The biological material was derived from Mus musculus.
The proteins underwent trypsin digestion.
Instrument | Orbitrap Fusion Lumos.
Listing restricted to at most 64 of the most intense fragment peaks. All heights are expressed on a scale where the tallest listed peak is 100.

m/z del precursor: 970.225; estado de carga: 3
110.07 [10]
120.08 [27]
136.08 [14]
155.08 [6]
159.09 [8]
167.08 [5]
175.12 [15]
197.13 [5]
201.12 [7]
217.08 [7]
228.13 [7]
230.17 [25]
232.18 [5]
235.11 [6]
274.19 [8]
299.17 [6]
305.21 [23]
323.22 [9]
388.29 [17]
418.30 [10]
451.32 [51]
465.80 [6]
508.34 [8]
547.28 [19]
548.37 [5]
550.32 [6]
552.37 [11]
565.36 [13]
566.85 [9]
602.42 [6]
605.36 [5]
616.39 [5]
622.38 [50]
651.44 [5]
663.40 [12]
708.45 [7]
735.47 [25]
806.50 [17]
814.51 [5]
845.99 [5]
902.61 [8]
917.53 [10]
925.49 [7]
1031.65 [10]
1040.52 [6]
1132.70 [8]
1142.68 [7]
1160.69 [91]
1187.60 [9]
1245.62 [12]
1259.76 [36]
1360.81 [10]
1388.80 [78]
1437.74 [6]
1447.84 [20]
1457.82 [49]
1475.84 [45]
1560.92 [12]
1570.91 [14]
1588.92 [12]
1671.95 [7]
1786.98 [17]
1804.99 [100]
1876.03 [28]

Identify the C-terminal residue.
Lysine (K).

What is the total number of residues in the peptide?
The peptide is 22 residues long.

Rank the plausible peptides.
(+304.21)-RISGLVTEVESLTDAVQALGNK(+304.21) (99%)

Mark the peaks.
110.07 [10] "n/a"
120.08 [27] "n/a"
136.08 [14] "n/a"
155.08 [6] "n/a"
159.09 [8] "n/a"
167.08 [5] "n/a"
175.12 [15] "n/a"
197.13 [5] "n/a"
201.12 [7] "internal IS"
217.08 [7] "internal ES"
228.13 [7] "internal VQ"
230.17 [25] "n/a"
232.18 [5] "n/a"
235.11 [6] "n/a"
274.19 [8] "n/a"
299.17 [6] "internal AVQ"
305.21 [23] "intact tag"
323.22 [9] "n/a"
388.29 [17] "n/a"
418.30 [10] "n/a"
451.32 [51] "y1"
465.80 [6] "b6(2+)"
508.34 [8] "n/a"
547.28 [19] "n/a"
548.37 [5] "n/a"
550.32 [6] "n/a"
552.37 [11] "n/a"
565.36 [13] "y2"
566.85 [9] "n/a"
602.42 [6] "n/a"
605.36 [5] "y3-NH3"
616.39 [5] "n/a"
622.38 [50] "y3"
651.44 [5] "n/a"
663.40 [12] "n/a"
708.45 [7] "n/a"
735.47 [25] "y4"
806.50 [17] "y5"
814.51 [5] "b5-NH3"
845.99 [5] "n/a"
902.61 [8] "n/a"
917.53 [10] "y6-NH3"
925.49 [7] "n/a"
1031.65 [10] "b7"
1040.52 [6] "n/a"
1132.70 [8] "a8"
1142.68 [7] "b8-H2O"
1160.69 [91] "b8"
1187.60 [9] "n/a"
1245.62 [12] "n/a"
1259.76 [36] "b9"
1360.81 [10] "a10"
1388.80 [78] "b10"
1437.74 [6] "n/a"
1447.84 [20] "a11"
1457.82 [49] "b11-H2O"
1475.84 [45] "b11"
1560.92 [12] "a12"
1570.91 [14] "b12-H2O"
1588.92 [12] "b12"
1671.95 [7] "b13-H2O"
1786.98 [17] "b14-H2O"
1804.99 [100] "b14"
1876.03 [28] "b15"